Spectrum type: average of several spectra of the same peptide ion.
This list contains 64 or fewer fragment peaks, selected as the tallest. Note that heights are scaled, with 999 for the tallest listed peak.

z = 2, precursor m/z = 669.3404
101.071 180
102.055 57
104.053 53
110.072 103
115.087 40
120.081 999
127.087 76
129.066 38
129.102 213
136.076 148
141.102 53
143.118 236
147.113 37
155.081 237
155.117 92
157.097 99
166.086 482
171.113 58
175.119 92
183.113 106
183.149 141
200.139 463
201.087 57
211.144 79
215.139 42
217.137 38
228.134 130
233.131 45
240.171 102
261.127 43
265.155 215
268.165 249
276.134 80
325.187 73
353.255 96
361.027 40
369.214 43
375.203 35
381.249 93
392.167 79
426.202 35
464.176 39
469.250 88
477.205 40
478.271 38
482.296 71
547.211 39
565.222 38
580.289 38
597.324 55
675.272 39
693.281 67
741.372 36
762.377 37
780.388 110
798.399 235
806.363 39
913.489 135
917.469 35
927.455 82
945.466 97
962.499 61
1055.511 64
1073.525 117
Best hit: GPILTDSGGFQVF - 0.99
Formula: C62H92N14O19; Explained intensity: 64%; Protein match: Queuine tRNA-ribosyltransferase (tgt, P0A847); Protein's organism: Escherichia coli; Residues whose order the peaks leave open: G1-P2, S7-G8
Fragment ions:
  101.071 Q immonium
  120.081 F immonium
  127.087 a2
  155.081 b2
  166.086 y1
  183.149 PI-CO internal
  200.139 QV-CO internal
  211.144 PI internal
  215.139 LT internal
  228.134 QV internal
  240.171 a3
  265.155 y2
  268.165 b3
  276.134 FQ internal
  353.255 a4
  375.203 y3-H2O
  381.249 b4
  482.296 b5
  597.324 b6
  741.372 b8
  780.388 b9-H2O
  798.399 b9
  917.469 a10
  927.455 b10-H2O
  945.466 b10
  1055.511 b11-H2O
  1073.525 b11

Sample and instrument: The sample was prepared from Escherichia coli. Peptide fragmentation: HCD.